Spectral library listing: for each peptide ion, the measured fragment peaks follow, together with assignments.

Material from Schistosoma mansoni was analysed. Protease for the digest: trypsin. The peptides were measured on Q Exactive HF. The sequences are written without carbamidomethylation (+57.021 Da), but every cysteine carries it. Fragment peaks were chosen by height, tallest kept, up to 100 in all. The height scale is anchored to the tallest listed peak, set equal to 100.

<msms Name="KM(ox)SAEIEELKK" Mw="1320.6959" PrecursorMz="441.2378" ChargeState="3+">
<mz>99.552 99.754 102.055 106.943 110.071 112.612 128.127 129.102 130.049 130.086 136.075 147.084 147.112 153.066 157.060 159.076 171.076 175.118 186.086 197.128 198.685 202.081 204.527 212.138 213.123 234.123 235.074 242.186 243.133 250.117 251.150 257.197 261.154 263.069 268.654 275.208 288.117 289.161 290.145 314.686 340.155 355.380 360.198 366.177 372.175 388.291 403.627 416.194 434.207 435.155 437.477 449.214 461.245 471.256 490.237 499.252 513.211 516.427 517.333 533.265 544.282 545.239 546.223 563.251 603.321 626.398 628.368 631.316 646.376 676.333 695.318 760.389 831.429 1020.565 1331.690</mz>
<int>3 5 32 3 19 4 4 100 4 9 20 3 18 8 5 10 3 26 6 3 27 10 3 4 4 3 4 13 5 6 14 3 41 6 4 15 3 4 20 4 8 4 24 16 5 9 5 4 7 4 4 5 35 8 7 8 32 4 11 5 17 5 6 40 27 26 6 6 41 8 7 7 25 6 9</int>
<ann>"" "" "imm(E)" "" "" "" "" "y1-H2O" "" "y1-NH3" "" "" "y1" "" "" "" "" "" "" "" "" "" "" "b2-CH4SO" "" "" "" "" "" "" "" "y2-H2O" "" "" "" "y2" "" "" "" "y5-H2O²⁺" "" "" "" "" "" "y3" "" "b4-H2O" "b4" "" "" "" "" "" "" "b5-CH4SO" "" "" "y4" "" "" "b5-H2O" "b5-NH3" "b5" "" "" "y5-H2O" "" "y5" "b6" "" "" "" "" ""</ann>
</msms>
Certainty: 99%

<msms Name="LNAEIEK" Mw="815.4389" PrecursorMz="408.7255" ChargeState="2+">
<mz>65.357 70.066 72.081 74.061 80.696 80.698 80.702 80.707 84.045 84.081 86.097 87.056 99.732 101.071 102.055 110.071 117.066 117.102 120.081 129.102 130.086 136.075 143.118 147.052 147.076 147.113 158.092 173.128 175.072 175.118 183.112 185.165 186.087 197.129 200.139 201.087 211.107 215.138 228.134 240.098 240.132 243.133 246.181 258.145 264.288 272.495 276.155 288.230 294.179 303.390 310.426 314.172 315.130 321.203 325.187 333.691 347.228 383.192 389.238 393.555 403.104 410.421 411.186 428.214 446.639 455.232 460.312 500.271 518.283 528.782 560.297 571.345 588.373 589.318 605.290 636.531 643.421 681.385 686.337 699.402 703.364 732.841 733.914 748.216 827.898</mz>
<int>1 10 58 2 3 4 2 2 5 15 100 1 2 2 5 6 2 7 2 15 9 4 2 1 2 15 2 5 2 7 8 2 4 2 2 2 7 2 9 2 1 2 2 7 1 1 10 1 1 1 1 1 7 2 2 1 3 2 9 1 1 1 3 1 1 1 3 3 3 2 2 6 9 16 3 2 2 2 8 2 9 2 2 2 2</int>
<ann>"" "" "" "" "" "" "" "" "imm(E-H2O)" "imm(K-NH3)" "imm(L/I)" "imm(N)" "" "" "imm(E)" "" "" "" "" "y1-H2O" "y1-NH3" "" "" "" "" "y1" "internal NA-CO" "" "" "" "" "" "internal NA" "" "a2" "internal AE" "b2-NH3" "internal EI-CO" "b2" "" "" "internal EI" "" "y2-H2O" "" "" "y2" "" "" "" "" "internal AEI" "internal NAE" "" "" "" "" "" "y3" "" "" "" "b4-NH3" "b4" "" "" "" "y4-H2O" "y4" "" "" "" "" "y5" "" "" "" "" "y6-NH3" "" "y6" "" "" "" ""</ann>
</msms>
Certainty: 95%